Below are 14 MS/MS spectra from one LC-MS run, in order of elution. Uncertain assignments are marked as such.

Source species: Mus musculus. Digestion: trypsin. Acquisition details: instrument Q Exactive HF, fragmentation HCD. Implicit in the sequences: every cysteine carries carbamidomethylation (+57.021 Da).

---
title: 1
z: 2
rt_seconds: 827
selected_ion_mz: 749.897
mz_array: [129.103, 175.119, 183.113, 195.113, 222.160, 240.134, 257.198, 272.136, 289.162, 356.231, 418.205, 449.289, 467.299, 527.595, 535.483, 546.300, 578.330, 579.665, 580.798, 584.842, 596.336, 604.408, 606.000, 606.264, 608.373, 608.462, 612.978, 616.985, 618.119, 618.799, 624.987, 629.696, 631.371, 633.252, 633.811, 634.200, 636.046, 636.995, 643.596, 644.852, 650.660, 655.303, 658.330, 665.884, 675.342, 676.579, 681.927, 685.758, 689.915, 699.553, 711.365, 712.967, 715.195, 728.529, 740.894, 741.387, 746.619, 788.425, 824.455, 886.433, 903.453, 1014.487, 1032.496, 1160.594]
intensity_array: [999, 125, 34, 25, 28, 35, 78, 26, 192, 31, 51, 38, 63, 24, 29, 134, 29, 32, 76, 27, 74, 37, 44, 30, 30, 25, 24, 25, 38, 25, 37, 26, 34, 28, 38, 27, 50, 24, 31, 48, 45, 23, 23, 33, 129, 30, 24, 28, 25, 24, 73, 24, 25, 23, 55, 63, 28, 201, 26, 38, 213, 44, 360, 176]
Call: VGTLENPLEKDQR
Confidence: highly likely
Other possibilities: none close
Modifications: none
Calculated monoisotopic mass: 1497.7787 Da
Organism: Mus musculus
Fragment matches: 175.12 -> y1 | 418.21 -> y3 | 546.30 -> y4 | 675.34 -> y5 | 788.43 -> y6 | 711.37 -> b7 | 824.46 -> b8 | 240.13 -> b3-H2O | 129.10 -> a2 | 740.89 -> parent-H2O(2+) | 741.39 -> parent-NH3(2+)

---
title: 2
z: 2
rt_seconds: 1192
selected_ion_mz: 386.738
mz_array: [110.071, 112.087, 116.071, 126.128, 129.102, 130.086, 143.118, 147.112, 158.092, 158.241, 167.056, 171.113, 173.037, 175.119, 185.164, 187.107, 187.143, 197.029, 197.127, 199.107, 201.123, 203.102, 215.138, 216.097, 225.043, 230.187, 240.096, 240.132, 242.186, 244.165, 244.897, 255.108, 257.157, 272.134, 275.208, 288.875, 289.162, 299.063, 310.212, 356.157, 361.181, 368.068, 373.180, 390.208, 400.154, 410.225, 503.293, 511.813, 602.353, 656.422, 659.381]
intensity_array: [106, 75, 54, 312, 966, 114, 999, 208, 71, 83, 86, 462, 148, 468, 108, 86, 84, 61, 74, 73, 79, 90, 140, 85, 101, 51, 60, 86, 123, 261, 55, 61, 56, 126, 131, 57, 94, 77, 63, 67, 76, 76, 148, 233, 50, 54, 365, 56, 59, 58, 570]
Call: IGVITNR
Confidence: highly likely
Other possibilities: none close
Modifications: none
Calculated monoisotopic mass: 771.4603 Da
Fragment matches: 175.12 -> y1 | 289.16 -> y2 | 390.21 -> y3 | 503.29 -> y4 | 659.38 -> y6 | 171.11 -> b2 | 158.09 -> y1-NH3 | 272.13 -> y2-NH3 | 373.18 -> y3-NH3 | 143.12 -> a2 | 242.19 -> a3 | 187.14 -> int. IT-CO | 197.13 -> int. IT-H2O | 215.14 -> int. IT | 216.10 -> int. TN | 112.09 -> R-NH3 immonium

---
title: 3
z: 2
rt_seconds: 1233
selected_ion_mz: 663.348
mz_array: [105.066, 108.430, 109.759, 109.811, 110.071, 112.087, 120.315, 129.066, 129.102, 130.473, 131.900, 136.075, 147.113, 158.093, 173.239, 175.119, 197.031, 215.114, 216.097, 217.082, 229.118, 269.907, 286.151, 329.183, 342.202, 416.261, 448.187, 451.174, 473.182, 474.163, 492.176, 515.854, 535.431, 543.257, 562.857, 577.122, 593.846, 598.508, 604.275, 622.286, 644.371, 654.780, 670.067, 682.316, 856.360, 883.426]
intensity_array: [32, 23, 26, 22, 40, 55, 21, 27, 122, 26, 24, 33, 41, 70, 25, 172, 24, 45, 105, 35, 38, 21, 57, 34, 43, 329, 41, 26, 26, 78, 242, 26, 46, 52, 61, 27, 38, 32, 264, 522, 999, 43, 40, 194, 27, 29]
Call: no reliable match

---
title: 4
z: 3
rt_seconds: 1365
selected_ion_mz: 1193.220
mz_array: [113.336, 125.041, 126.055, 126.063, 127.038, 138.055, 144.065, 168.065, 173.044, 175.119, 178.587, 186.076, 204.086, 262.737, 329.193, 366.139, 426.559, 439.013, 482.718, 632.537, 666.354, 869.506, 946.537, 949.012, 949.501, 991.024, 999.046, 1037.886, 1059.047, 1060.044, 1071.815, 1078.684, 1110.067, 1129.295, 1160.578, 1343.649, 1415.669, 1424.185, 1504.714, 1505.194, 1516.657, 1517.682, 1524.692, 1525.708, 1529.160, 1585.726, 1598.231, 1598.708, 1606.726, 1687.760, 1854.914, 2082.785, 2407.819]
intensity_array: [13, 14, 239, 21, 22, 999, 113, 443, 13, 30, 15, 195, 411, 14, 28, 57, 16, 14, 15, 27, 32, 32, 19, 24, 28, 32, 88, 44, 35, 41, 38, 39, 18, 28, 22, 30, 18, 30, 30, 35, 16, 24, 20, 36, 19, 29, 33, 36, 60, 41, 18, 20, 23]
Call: no confident match

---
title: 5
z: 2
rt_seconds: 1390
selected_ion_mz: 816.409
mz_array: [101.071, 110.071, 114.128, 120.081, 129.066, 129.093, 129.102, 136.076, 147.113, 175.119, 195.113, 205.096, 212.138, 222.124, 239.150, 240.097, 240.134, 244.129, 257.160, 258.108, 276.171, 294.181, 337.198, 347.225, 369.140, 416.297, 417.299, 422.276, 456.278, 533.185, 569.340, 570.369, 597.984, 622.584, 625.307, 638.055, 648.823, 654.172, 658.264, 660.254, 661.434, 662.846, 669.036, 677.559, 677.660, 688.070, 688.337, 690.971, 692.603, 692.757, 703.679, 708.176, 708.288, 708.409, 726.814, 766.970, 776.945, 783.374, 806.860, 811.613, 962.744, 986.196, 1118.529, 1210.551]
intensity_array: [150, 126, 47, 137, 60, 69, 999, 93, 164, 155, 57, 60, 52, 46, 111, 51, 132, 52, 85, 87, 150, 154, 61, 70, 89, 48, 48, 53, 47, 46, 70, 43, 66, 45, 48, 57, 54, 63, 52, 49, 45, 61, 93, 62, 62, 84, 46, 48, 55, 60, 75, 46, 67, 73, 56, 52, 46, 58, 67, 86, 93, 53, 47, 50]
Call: KQQEYEEQFKFK
Confidence: more likely than not
Other possibilities: none close
Fragment matches: 147.11 -> y1 | 294.18 -> y2 | 422.28 -> y3 | 569.34 -> y4 | 688.34 -> y10(2+) | 257.16 -> b2 | 1210.55 -> b9 | 129.10 -> y1-H2O | 276.17 -> y2-H2O | 239.15 -> b2-H2O | 240.13 -> b2-NH3 | 101.07 -> Q immonium | 120.08 -> F immonium | 136.08 -> Y immonium

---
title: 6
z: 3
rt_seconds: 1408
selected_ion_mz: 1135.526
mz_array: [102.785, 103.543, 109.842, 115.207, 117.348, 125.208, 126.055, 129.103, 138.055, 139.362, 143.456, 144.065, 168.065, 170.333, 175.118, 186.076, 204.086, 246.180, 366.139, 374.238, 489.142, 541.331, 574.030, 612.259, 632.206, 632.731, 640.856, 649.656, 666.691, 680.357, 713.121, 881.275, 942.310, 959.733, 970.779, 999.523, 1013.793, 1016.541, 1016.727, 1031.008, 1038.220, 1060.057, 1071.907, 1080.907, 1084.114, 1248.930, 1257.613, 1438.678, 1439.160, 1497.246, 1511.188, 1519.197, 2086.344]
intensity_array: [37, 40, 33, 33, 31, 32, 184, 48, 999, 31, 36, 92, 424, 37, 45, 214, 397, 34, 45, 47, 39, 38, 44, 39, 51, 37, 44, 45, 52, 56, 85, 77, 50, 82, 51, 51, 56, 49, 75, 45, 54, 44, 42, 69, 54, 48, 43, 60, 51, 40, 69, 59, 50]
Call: unknown

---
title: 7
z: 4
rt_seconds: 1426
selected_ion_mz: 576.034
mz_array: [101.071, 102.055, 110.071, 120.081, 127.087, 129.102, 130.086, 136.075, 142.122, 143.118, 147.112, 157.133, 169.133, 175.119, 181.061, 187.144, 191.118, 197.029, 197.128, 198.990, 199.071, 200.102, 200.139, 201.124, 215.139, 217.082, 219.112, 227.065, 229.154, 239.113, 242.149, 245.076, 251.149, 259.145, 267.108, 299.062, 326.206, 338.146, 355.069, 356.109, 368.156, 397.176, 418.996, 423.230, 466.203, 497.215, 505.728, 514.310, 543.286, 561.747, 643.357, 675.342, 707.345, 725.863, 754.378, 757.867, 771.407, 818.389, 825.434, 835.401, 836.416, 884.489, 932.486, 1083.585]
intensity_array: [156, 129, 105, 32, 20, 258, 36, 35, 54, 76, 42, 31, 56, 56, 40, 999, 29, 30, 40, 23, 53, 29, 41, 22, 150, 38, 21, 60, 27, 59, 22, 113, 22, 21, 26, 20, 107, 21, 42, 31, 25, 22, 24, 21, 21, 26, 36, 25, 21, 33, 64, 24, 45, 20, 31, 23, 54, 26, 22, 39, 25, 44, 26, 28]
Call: TLEDEAKTHEAQIQEM(ox)RQK
Confidence: highly likely
Other possibilities: none close
Modifications: oxidation on M16
Calculated monoisotopic mass: 2300.1067 Da
Organism: Mus musculus
Fragment matches: 147.11 -> y1 | 707.35 -> y5 | 835.40 -> y6 | 757.87 -> y12(2+) | 215.14 -> b2 | 129.10 -> y1-H2O | 130.09 -> y1-NH3 | 771.41 -> y6-CH4SO | 884.49 -> y7-CH4SO | 1083.59 -> y9-CH4SO | 725.86 -> y12-CH4SO(2+) | 197.13 -> b2-H2O | 187.14 -> a2 | 338.15 -> int. HEA | 368.16 -> int. THE | 466.20 -> int. HEAQ | 101.07 -> Q immonium | 102.06 -> E immonium | 110.07 -> H immonium

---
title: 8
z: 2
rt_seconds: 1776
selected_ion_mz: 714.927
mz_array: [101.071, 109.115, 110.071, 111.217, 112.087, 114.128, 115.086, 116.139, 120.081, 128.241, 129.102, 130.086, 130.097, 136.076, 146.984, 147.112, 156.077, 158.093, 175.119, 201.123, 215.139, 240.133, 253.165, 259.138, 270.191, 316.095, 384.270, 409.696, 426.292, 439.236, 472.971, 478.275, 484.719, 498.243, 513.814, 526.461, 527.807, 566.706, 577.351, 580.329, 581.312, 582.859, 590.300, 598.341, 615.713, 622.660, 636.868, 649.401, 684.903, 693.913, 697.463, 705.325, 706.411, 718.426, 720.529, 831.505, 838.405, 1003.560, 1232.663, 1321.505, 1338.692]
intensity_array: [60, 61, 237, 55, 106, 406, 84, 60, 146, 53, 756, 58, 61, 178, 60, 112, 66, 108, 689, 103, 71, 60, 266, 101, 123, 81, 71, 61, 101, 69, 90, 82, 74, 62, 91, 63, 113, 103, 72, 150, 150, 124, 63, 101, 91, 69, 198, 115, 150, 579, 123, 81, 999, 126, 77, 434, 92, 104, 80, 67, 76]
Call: LRRGDLPFVVTR
Confidence: almost certain
Other possibilities: none close
Modifications: none
Calculated monoisotopic mass: 1427.8361 Da
Organism: Mus musculus
Fragment matches: 175.12 -> y1 | 718.43 -> y6 | 831.51 -> y7 | 1003.56 -> y9 | 580.33 -> y10(2+) | 270.19 -> b2 | 426.29 -> b3 | 598.34 -> b5 | 478.28 -> b8(2+) | 527.81 -> b9(2+) | 577.35 -> b10(2+) | 158.09 -> y1-NH3 | 259.14 -> y2-NH3 | 253.17 -> b2-NH3 | 581.31 -> b5-NH3 | 706.41 -> parent-NH3(2+) | 201.12 -> int. VT | 112.09 -> R-NH3 immonium | 120.08 -> F immonium

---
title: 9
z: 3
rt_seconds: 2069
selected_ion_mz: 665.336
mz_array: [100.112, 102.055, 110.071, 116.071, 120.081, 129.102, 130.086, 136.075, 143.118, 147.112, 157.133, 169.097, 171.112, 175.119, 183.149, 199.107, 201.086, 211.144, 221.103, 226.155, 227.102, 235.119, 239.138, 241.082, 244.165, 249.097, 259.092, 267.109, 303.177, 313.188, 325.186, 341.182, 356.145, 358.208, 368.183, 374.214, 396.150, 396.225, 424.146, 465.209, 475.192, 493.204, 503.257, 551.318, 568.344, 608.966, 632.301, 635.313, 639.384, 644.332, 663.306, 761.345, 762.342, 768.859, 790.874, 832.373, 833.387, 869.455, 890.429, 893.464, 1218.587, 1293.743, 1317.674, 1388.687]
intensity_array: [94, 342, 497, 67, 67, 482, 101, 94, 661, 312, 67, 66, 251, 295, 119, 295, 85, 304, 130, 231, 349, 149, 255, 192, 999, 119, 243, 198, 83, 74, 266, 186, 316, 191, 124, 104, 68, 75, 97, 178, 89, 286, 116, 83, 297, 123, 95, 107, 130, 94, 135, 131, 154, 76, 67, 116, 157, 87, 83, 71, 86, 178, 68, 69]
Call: no reliable match

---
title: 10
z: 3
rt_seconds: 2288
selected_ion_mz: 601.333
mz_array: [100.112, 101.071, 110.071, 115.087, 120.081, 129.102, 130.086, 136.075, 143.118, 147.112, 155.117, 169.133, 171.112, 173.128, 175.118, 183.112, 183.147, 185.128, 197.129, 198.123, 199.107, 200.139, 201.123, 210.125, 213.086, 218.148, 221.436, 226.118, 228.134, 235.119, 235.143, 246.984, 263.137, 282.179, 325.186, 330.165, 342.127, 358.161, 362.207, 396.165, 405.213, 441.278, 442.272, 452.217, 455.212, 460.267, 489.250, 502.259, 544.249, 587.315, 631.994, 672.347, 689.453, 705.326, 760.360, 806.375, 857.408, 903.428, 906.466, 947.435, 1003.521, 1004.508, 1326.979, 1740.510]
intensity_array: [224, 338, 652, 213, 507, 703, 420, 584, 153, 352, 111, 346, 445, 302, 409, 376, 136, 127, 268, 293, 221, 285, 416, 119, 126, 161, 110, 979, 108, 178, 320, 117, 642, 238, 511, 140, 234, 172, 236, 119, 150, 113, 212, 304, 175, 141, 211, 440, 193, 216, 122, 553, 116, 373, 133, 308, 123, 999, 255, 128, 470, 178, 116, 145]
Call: unidentified

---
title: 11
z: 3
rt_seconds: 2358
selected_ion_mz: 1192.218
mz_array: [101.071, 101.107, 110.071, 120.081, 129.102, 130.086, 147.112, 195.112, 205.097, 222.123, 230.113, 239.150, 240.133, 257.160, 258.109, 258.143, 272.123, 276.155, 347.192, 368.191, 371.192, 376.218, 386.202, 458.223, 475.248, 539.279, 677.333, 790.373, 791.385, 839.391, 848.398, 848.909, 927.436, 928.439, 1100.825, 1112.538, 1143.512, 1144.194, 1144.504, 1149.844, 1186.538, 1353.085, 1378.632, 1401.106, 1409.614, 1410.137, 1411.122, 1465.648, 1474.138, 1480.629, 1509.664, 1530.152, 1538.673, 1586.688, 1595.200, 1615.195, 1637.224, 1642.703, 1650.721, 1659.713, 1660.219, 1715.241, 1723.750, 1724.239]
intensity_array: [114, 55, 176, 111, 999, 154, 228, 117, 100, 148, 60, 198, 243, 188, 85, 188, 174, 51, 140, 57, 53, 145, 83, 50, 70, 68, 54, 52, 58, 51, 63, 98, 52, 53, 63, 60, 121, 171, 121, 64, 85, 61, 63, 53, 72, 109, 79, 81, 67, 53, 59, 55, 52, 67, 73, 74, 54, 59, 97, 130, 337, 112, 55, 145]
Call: not identified

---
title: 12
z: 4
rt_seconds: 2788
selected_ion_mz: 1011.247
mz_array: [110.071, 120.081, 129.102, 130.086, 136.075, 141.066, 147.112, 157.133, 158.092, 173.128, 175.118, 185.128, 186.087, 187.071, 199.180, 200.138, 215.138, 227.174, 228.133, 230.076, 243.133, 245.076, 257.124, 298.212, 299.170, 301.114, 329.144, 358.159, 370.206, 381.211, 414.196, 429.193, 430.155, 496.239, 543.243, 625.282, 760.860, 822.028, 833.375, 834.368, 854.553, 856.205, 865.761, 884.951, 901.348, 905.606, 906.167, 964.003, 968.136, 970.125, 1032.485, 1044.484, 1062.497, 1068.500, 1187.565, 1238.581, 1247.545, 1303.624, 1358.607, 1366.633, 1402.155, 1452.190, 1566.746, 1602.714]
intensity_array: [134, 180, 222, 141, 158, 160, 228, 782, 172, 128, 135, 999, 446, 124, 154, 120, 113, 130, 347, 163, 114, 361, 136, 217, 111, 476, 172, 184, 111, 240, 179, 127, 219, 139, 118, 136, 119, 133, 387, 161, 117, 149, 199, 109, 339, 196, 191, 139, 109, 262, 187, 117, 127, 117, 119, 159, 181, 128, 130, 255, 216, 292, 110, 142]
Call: ALINADELANDVAGAEALLDRHQEHKGEIDAHEDSFK
Confidence: highly likely
Other possibilities: none close
Modifications: none
Calculated monoisotopic mass: 4040.9464 Da
Organism: Mus musculus
Fragment matches: 147.11 -> y1 | 381.21 -> y3 | 496.24 -> y4 | 625.28 -> y5 | 833.38 -> y7 | 1247.55 -> y11 | 1366.63 -> y24(2+) | 1402.16 -> y25(2+) | 968.14 -> y26(3+) | 1044.48 -> y28(3+) | 185.13 -> b2 | 298.21 -> b3 | 129.10 -> y1-H2O | 130.09 -> y1-NH3 | 1358.61 -> y12-NH3 | 157.13 -> a2 | 228.13 -> int. VAG | 299.17 -> int. INA | 301.11 -> int. NAD | 329.14 -> int. NDV | 358.16 -> int. DEL | 414.20 -> int. INAD | 429.19 -> int. ADEL | 430.16 -> int. NADE | 110.07 -> H immonium | 120.08 -> F immonium

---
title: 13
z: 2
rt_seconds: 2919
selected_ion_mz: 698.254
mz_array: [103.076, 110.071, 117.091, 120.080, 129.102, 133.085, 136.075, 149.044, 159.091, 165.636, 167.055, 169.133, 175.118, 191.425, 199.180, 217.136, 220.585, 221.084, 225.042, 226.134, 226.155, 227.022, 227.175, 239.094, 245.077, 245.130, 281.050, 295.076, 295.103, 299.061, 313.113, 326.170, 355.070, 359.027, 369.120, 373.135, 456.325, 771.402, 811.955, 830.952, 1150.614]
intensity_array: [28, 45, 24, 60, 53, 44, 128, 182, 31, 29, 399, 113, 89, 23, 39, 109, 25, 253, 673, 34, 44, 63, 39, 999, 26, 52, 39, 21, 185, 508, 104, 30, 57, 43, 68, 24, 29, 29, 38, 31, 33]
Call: unknown

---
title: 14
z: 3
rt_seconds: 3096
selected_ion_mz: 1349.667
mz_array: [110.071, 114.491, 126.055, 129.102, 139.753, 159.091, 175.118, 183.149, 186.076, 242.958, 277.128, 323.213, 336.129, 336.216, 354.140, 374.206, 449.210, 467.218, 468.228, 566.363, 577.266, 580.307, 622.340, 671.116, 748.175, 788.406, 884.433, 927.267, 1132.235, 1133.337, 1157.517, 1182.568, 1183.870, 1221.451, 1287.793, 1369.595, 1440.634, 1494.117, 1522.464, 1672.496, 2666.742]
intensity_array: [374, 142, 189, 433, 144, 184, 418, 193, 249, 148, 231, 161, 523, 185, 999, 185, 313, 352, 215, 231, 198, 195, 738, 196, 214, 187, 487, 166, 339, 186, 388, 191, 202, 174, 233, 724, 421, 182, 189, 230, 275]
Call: ESHLLNDEDLTQAKPIYGGWLLLAPDGTDFDNPVHR
Confidence: highly likely
Other possibilities: none close
Modifications: none
Calculated monoisotopic mass: 4045.9810 Da
Organism: Mus musculus
Fragment matches: 175.12 -> y1 | 622.34 -> y5 | 884.43 -> y7 | 1157.52 -> y10 | 1369.60 -> y12 | 1440.63 -> y13 | 354.14 -> b3 | 467.22 -> b4 | 580.31 -> b5 | 336.13 -> b3-H2O | 449.21 -> b4-H2O | 1182.57 -> b21-NH3(2+) | 374.21 -> int. PIY | 110.07 -> H immonium | 159.09 -> W immonium